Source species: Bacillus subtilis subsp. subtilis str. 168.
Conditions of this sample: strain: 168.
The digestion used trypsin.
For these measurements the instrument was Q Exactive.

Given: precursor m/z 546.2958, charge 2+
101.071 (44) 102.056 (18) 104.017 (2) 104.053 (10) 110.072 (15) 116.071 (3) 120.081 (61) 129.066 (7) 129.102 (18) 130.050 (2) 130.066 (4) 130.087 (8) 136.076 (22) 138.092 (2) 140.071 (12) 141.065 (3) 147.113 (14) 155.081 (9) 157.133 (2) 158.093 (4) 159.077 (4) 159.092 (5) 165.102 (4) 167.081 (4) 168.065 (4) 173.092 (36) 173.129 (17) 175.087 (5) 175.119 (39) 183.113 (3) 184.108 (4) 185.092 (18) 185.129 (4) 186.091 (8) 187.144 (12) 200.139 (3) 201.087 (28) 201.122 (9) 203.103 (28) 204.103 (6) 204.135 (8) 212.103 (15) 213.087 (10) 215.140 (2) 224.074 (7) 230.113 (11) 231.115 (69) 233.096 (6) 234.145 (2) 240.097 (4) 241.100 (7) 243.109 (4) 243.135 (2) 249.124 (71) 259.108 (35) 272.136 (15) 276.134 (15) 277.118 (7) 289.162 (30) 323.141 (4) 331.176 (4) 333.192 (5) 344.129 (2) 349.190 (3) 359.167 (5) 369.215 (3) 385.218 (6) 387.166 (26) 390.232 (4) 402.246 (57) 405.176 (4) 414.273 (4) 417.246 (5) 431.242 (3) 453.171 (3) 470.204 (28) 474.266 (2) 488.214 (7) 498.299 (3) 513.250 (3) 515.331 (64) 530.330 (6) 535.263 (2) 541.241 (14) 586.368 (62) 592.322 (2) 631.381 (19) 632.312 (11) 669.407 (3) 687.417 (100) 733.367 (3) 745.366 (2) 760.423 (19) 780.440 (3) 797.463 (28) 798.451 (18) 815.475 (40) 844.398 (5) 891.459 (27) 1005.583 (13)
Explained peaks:
mz,ion
101.071,Q immonium
102.056,a_1
120.081,F immonium
155.081,int(TA-18)
157.133,int(AL-28)
158.093,y_1-17
173.092,int(TA)
175.119,y_1
185.129,int(AL)
212.103,int(QT-18)
230.113,int(QT)
249.124,a_2
259.108,b_2-18
272.136,y_2-17
276.134,int(FQ)
277.118,b_2
289.162,y_2
385.218,y_3-17
387.166,b_3-18
402.246,y_3
405.176,b_3
488.214,b_4-18
498.299,y_4-17
515.331,y_4
586.368,y_5
669.407,y_6-18
687.417,y_6
797.463,y_7-18
798.451,y_7-17
815.475,y_7
Potential peptides:
1. EFQTALLNR (confident)
Molecular formula: C48H78N14O15
Theoretical neutral mass: 1090.5771 Da
Precursor mass error: -0.1 ppm
Share of listed intensity explained: 58%
Protein: HTH-type transcriptional regulator CysL (cysL, P39647)
Location: 42-50
Protein's organism: Bacillus subtilis
Order not shown by the fragments: E1-F2